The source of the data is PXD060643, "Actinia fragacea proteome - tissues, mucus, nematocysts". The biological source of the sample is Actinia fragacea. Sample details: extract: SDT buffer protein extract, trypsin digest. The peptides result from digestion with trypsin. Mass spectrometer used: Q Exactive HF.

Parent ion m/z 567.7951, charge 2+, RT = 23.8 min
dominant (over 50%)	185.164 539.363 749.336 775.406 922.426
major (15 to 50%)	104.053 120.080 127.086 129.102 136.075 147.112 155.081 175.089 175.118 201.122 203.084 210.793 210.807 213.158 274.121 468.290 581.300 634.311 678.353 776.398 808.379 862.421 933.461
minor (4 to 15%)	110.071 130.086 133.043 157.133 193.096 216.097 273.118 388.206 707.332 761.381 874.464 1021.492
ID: IVNTC[+57.0215]DLTAK 99%
Chemical formula: C47H83N13O17S
Precursor mass error: +0.5 ppm
Cleavages seen: 5 of 9
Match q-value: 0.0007
Protein match: Uncharacterized protein LOC116303960 (LOC116303960, A0A6P8IT64)
Location: 661-670
Cleavage: one end was not made by the enzyme
Ions assigned:
147.112 y1
707.332 y6
808.379 y7
922.426 y8
1021.492 y9
213.158 b2
129.102 y1-18
130.086 y1-17
201.122 y2-17
185.164 a2
133.043 imm(C(cam))